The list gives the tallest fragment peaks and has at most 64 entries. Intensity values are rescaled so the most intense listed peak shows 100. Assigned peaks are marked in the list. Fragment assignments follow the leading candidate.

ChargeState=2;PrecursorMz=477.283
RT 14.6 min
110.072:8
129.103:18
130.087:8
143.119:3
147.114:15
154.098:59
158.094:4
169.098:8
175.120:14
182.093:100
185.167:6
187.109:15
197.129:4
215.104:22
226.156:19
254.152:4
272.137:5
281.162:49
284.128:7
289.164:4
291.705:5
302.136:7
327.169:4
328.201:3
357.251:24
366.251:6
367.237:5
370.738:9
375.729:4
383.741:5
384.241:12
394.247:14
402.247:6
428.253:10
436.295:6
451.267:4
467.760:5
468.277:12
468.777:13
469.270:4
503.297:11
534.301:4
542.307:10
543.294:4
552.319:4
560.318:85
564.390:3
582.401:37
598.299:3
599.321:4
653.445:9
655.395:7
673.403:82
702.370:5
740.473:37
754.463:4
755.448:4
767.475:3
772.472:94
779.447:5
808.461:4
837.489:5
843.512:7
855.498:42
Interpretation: no peptide assigned
Precursor neutral mass: 952.551 Da

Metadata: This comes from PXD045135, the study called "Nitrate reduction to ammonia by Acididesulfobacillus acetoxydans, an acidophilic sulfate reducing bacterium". Taxonomy: Acididesulfobacillus acetoxydans. Sample details: strain: DSM 29876; material: cells; medium: anoxic basal medium with glycerol and yeast extract; time: mid-exponential phase; treatment: nitrate as electron acceptor (20 mM nitrate). Digestion enzyme: trypsin. The measurements used Orbitrap Exploris 480 as the mass spectrometer and HCD for fragmentation.